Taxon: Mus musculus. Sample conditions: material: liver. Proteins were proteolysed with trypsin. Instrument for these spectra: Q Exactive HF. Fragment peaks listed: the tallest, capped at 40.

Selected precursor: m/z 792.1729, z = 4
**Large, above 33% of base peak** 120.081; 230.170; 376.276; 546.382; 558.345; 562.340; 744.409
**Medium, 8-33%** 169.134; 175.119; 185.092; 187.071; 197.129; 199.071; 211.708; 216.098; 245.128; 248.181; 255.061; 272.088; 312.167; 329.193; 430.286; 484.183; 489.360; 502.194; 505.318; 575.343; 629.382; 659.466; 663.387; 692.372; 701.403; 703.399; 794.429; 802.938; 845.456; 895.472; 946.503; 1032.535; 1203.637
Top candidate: (tmt)-SLQADTTNTDTALTTLEEALADK(tmt)ER, probability 0.90
Error: +5.4 ppm; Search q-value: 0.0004; Protein: ELKS/Rab6-interacting/CAST family member 1 (Erc1, Q99MI1); Location: 603-627; Neutral mass: 3164.662 Da; Residues whose order the peaks leave open: S1-L2, N8-L13, T14-E24
Marked peaks: 175.119: y1, 230.170: intact tag, 430.286: b2, 558.345: b3, 629.382: b4, 744.409: b5, 794.429: y12-17(2+), 802.938: y12(2+), 845.456: b6, 946.503: b7